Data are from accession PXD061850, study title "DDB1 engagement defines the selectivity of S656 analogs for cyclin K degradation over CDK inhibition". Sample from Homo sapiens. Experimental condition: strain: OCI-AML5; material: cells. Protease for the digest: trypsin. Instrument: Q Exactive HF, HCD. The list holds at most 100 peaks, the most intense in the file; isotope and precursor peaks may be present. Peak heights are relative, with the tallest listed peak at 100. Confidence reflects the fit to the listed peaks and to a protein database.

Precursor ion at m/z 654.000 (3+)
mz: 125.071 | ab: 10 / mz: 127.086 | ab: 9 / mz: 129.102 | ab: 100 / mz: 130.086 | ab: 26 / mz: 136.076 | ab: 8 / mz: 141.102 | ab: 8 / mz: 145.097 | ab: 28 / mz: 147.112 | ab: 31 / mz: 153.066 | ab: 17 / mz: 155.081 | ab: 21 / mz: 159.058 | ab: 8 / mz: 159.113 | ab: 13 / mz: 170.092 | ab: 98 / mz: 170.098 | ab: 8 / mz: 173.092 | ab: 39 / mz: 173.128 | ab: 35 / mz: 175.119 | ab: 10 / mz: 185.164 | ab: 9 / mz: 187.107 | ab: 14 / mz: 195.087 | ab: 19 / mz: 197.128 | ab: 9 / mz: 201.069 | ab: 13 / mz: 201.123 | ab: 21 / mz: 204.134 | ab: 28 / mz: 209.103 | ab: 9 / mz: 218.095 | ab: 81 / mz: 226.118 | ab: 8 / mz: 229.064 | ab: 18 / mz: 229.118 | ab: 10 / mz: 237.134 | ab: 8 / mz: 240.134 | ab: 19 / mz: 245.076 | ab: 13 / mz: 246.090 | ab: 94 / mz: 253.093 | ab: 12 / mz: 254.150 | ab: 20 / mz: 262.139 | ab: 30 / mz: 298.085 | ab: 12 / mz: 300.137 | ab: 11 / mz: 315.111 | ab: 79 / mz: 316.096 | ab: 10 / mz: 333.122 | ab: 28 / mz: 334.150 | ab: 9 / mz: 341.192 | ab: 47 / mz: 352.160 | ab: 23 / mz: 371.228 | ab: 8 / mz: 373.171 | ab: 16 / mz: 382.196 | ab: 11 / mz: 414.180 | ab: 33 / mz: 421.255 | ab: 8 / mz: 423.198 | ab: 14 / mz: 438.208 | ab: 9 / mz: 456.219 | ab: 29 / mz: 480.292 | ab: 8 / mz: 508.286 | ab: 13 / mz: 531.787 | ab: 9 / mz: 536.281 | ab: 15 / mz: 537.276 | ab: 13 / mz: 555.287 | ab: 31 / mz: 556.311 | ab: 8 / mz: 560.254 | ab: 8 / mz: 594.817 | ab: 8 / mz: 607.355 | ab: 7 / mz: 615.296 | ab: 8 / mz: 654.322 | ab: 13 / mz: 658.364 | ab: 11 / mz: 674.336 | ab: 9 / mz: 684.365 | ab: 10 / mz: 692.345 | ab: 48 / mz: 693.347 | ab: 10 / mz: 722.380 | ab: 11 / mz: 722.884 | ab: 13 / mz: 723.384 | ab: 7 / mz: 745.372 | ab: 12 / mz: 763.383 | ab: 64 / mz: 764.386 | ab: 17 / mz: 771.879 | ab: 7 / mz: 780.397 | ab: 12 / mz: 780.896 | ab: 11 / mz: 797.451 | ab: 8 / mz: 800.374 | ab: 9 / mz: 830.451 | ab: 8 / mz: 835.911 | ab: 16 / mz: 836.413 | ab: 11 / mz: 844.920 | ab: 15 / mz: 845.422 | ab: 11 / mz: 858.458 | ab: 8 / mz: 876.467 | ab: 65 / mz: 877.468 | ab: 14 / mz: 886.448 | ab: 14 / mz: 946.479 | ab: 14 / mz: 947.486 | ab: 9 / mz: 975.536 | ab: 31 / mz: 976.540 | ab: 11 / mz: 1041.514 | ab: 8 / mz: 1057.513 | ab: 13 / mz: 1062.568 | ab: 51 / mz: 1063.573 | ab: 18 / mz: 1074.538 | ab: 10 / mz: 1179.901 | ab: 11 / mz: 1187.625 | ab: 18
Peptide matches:
- ATVEDEKLQGK[Dimethyl]INDEDK, 85%
Formula: C82H138N22O33; Theoretical neutral mass: 1958.9797 Da; Matched intensity: 25%; Protein: Heat shock cognate 71 kDa protein (HSPA8, P11142); Location: 551-567
Peak identities: y1-H2O (129.102), b2 (173.092), y1 (147.112), y2 (262.139), a2 (145.097), y1-NH3 (130.086), b2-H2O (155.081), b3-H2O (254.150), y10 (1187.625), y14-H2O++ (835.911), y3-H2O (373.171), y14++ (844.920), b8 (886.448), y8 (946.479), y9-NH3 (1057.513), y12++ (722.884), y13++ (780.397), y14-H2O++ isotope (836.413), y11++ (658.364), y13++ isotope (780.896), y14++ isotope (845.422), y9 (1074.538), y8 isotope (947.486), a8 (858.458), y13-NH3++ (771.879), y12++ isotope (723.384)